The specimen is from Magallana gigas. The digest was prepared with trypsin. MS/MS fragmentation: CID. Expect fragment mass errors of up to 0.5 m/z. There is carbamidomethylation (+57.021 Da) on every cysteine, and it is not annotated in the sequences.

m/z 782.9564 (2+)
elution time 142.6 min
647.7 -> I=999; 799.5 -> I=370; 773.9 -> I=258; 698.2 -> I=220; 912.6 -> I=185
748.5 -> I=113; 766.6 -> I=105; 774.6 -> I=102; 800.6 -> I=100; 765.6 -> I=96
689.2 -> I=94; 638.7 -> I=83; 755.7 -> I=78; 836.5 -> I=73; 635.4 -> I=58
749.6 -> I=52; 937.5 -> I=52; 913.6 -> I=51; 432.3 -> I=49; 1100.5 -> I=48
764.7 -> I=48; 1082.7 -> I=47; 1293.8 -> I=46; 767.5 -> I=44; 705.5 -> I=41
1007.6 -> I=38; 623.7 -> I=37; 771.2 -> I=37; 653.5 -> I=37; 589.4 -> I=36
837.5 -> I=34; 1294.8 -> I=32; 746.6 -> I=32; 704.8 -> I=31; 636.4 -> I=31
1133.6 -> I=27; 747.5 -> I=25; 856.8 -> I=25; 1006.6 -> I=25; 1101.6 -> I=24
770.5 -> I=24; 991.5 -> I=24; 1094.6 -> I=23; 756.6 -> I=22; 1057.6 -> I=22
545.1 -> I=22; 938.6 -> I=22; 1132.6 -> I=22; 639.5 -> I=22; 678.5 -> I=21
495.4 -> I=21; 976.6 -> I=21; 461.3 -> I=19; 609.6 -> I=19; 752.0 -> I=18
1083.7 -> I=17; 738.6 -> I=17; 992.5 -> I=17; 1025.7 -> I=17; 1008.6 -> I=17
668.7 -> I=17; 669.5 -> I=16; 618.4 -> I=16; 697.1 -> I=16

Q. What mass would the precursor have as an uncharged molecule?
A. By the relation M = (m/z − 1.00728) × 2, M is 1563.898 Da.

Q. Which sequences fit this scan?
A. GLTPNGLLPLGALSGGK
Probability correct: 99%

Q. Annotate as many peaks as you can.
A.
- y5, 461.3
- y7, 589.4
- y9, 799.5
- y10, 912.6
- y12, 1082.7
- y14, 1293.8
- y14++, 647.7
- y15++, 698.2
- b7, 653.5
- b8, 766.6
- b10, 976.6
- y15-H2O++, 689.2
- b7-H2O, 635.4
- b8-H2O, 748.5
- precursor-H2O++, 773.9
- b8 isotope, 767.5
- y9 isotope, 800.6
- y10 isotope, 913.6
- y12 isotope, 1083.7
- y14 isotope, 1294.8

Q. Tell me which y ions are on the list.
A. y5, y7, y9, y10, y12, y14 and y15.

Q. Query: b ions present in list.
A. b7, b8 and b10.

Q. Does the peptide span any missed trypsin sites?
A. Count: 0.